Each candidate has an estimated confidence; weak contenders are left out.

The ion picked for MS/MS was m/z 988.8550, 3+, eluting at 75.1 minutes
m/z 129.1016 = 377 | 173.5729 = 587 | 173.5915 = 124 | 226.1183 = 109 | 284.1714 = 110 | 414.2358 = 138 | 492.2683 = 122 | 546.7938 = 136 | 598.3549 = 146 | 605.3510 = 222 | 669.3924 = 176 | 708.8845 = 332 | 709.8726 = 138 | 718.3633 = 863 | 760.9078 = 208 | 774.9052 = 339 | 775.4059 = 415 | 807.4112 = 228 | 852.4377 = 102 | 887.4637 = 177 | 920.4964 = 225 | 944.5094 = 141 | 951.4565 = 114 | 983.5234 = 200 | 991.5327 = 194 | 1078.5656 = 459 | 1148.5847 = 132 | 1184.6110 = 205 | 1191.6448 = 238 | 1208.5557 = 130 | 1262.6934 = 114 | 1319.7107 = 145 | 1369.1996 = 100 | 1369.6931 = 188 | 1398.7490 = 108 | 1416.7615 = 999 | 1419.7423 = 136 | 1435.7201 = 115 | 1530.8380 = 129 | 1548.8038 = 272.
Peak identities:
284.17: y2 +HK
492.27: y4 +HA
605.35: y5 +L
807.41: y7 +SD
920.50: y8 +L
991.53: y9 +A
1078.57: y10 +S
1191.64: y11 +L
1262.69: y12 +A
1319.71: y13 +G
1416.76: y14 +P
708.88: y14++
1148.58: y23++
1369.20: y28++
414.24: b4
598.35: b6 +AL
669.39: b7 +A
546.79: b12++
1435.72: b15 +LDD
718.36: b15++
1548.80: b16 +L
774.91: b16++
887.46: b19++ +PGA
129.10: y1-H2O
1398.75: y14-H2O
226.12: internal-PGA
775.41: b16++ 13C
1369.69: y28++ 13C
First choice: KVADALASAAGHLDDLPGALSALSDLHAHK - 99%
Matched intensity: 76% | From protein: Hemoglobin subunit alpha (Hba, P01942) | Organism: Mus musculus | Residues the ladder does not order: K1-V2, A3-D4, A5-L6, S8-H12, L13-D15, S24-D25, H27-A28, H29-K30

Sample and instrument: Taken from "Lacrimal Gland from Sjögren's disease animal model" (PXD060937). The analysed material came from Mus musculus. The study compares the lacrimal gland proteome of a mouse model of Sjögren's disease and aqueous-deficient dry eye with wild-type control mice. Lacrimal glands from 38-week-old male NOD-derived NOR/LtJ mice and age- and sex-matched BALB/c controls were analysed by label-free quantitative proteomics. Recorded for this sample: material: lacrimal gland; strain: BALB/c; health: healthy control; time: 38 weeks of age; extract: urea lysate, S-Trap tryptic digest. The peptides result from digestion with trypsin. Instrument: Orbitrap Fusion ETD (fragmentation by HCD).